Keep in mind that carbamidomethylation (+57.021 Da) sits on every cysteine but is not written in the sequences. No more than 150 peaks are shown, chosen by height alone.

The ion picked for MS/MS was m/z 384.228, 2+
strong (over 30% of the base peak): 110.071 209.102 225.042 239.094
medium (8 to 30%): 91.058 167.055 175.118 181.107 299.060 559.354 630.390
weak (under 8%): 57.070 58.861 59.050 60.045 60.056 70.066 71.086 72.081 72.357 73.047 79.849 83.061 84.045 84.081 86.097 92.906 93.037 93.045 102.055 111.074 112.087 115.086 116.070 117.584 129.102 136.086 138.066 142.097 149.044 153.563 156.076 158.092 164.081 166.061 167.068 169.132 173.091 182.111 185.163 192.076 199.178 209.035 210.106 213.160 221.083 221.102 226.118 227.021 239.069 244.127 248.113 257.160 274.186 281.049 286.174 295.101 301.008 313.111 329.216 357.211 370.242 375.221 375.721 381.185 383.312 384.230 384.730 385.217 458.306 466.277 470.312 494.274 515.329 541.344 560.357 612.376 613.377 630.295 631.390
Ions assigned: 175.118 y1; 274.186 y2; 458.306 y4; 559.354 y5; 630.390 y6; 209.102 b2; 381.185 b4; 494.274 b5; 158.092 y1-NH3; 257.160 y2-NH3; 370.242 y3-NH3; 541.344 y5-H2O; 612.376 y6-H2O; 181.107 a2; 466.277 a5; 375.221 p-H2O++; 384.230 p++; 173.091 int(AT); 185.163 int(IV-CO); 213.160 int(IV); 226.118 int(ATA-H2O); 244.127 int(ATA); 286.174 int(TAI); 357.211 int(ATAI); 72.081 V immonium; 86.097 L/I immonium; 110.071 H immonium; 112.087 R-NH3 immonium; 111.074 H immonium isotope; 182.111 a2 isotope; 210.106 b2 isotope; 375.721 p-H2O++ isotope; 384.730 p++ isotope; 560.357 y5 isotope; 631.390 y6 isotope
Interpretation: HATAIVR, secure
Molecular formula: C33H58N12O9
Theoretical neutral mass: 766.4450 Da
Share of listed intensity explained: 58%
Bond coverage: 6 of 6
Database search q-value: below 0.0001
From protein: Glycine--tRNA ligase beta subunit (glyS, A0A0K2GG37)
Species: Nitrospira moscoviensis
Residues whose order the peaks leave open: none

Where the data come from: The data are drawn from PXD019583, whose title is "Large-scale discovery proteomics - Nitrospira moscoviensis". Sample from Nitrospira moscoviensis. Conditions of this sample: run type: fraction series; strain: M-1; genome: NZ_CP011801.1; material: cells; medium: NOB mineral salts medium with nitrite; setting: membrane bioreactor, steady state; extract: soluble protein fraction, high pH reversed-phase fractionated; fraction: high pH fraction 8. Proteins were digested with trypsin. Spectra from Q Exactive.